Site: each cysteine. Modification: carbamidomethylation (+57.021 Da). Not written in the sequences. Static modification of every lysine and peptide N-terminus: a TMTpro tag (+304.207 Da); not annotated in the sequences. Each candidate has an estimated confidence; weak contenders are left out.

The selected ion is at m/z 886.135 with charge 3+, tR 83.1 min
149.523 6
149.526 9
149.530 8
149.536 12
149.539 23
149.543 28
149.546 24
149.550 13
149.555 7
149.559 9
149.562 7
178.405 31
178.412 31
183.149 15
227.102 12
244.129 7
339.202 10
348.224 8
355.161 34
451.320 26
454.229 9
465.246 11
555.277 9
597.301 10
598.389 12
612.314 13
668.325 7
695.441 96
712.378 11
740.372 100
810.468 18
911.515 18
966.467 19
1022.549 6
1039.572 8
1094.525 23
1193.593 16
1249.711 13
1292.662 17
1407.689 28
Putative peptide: CFQPEQVVDPIQTDPFK (confident)
Mods: only the fixed ones | Chemical formula: C108[13C]14H188N24[15N]4O35S | Matched intensity: 69% | Protein: Microtubule-associated protein 4 (MAP4, P27816) | Protein positions: 126-142 | Organism: Homo sapiens | Measured neutral mass: 2655.383 Da | Order not fixed by the main ion series: P4-E5, P10-I11
Fragment ions: y1 = 451.320, y2 = 598.389, y3 = 695.441, y3^2 = 348.224, y4 = 810.468, y5 = 911.515, y6 = 1039.572, y8 = 1249.711, b1 = 465.246, b2 = 612.314, b3 = 740.372, b5 = 966.467, b6 = 1094.525, b7 = 1193.593, b8 = 1292.662, b9 = 1407.689, y6-NH3 = 1022.549, a3 = 712.378, int(PE) = 227.102, int(PIQ) = 339.202, int(QPE) = 355.161, int(PEQV) = 454.229, int(PIQTD) = 555.277, int(PEQVVD) = 668.325

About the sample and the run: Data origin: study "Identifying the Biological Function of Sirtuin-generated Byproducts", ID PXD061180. The biological source of the sample is Homo sapiens. The sample: strain: HCT116; material: cell lysate; extract: soluble fraction after 48-58 °C heat gradient; multiplexed treatments: water control, O-acetyl-ADP-ribose, ADP-ribose, nicotinamide, NAD, AMP (1 mM each). Proteins were subjected to digestion with trypsin. Instrument: Orbitrap Fusion Lumos; fragmentation: HCD.